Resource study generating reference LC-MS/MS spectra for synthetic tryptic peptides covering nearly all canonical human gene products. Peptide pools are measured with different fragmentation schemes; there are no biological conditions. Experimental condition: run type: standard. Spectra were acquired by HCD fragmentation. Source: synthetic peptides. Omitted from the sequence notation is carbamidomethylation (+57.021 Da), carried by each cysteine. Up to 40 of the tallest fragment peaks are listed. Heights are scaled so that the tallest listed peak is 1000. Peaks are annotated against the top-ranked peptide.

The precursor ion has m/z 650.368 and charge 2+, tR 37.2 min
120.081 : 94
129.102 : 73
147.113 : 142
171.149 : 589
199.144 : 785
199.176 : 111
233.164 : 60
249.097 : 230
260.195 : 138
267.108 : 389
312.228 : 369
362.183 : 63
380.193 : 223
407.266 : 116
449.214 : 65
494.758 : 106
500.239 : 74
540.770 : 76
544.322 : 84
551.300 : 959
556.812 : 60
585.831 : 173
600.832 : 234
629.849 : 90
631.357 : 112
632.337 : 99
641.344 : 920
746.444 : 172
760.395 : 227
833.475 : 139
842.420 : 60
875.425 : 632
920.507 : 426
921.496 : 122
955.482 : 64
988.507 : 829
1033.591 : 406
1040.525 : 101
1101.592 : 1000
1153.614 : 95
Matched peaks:
  147.113 y1
  260.195 y2
  407.266 y3
  544.322 y4
  631.357 y5
  760.395 y6
  875.425 y7
  988.507 y8
  494.758 y8++
  1101.592 y9
  551.300 y9++
  600.832 y10++
  199.144 b2
  312.228 b3
  1153.614 b10
  129.102 y1-H2O
  171.149 a2
  120.081 F immonium
Sequence: VVIIDESHFLK
Confidence: 0.99
Modified residues: none | Formula: C61H98N14O17 | Theoretical neutral mass: 1298.7234 Da | Intensity explained: 61% | Backbone bonds with an ion: 10 of 10 | Measured neutral mass: 1298.721 Da | Order not shown by the fragments: none